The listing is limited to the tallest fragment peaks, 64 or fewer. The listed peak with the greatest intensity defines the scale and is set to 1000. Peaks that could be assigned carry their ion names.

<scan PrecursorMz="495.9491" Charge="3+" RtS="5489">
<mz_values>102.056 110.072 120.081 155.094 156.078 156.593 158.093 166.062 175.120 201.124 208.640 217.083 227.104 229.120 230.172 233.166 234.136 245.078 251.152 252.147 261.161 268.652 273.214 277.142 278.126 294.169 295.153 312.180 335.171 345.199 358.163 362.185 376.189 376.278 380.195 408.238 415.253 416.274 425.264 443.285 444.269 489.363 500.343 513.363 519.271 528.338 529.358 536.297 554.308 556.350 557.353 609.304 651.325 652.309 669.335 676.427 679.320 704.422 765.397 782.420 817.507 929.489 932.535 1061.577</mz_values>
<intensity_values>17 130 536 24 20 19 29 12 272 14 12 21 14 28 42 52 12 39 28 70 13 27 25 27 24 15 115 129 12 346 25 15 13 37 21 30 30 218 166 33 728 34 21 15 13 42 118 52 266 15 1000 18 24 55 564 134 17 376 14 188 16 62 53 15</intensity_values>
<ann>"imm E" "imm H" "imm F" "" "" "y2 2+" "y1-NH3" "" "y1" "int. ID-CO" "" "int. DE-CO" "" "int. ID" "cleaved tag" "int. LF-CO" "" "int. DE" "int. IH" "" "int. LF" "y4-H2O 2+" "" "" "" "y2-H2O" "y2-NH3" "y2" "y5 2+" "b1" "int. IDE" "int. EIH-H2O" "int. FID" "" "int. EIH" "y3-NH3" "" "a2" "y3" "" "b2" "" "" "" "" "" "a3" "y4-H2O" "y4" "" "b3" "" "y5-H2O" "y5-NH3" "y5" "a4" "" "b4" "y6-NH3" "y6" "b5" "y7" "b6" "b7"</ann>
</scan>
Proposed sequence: [+229.1629]-DVLFIDEIHR
Assignment confidence: almost certain, 99%
Modifications: a TMT 6/10/11-plex tag on the N-terminus | Formula: C65[13C]4H109N16[15N]O19 | Theoretical neutral mass: 1484.8190 Da | Backbone bonds with an ion: 9 of 9 | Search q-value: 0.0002 | Source protein: Holliday junction branch migration complex subunit RuvB (ruvB, B8FQV5) | Location: 105-114 | Order not fixed by the main ion series: none

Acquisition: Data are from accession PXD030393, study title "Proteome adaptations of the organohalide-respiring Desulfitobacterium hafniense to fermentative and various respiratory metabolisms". Sample: Desulfitobacterium hafniense DCB-2. The sample: strain: DCB-2; material: cells; extract: OFF-Gel peptide fraction; fraction: 02. Peptides were generated by digestion with trypsin. Spectra were recorded on Orbitrap Fusion Lumos using HCD fragmentation.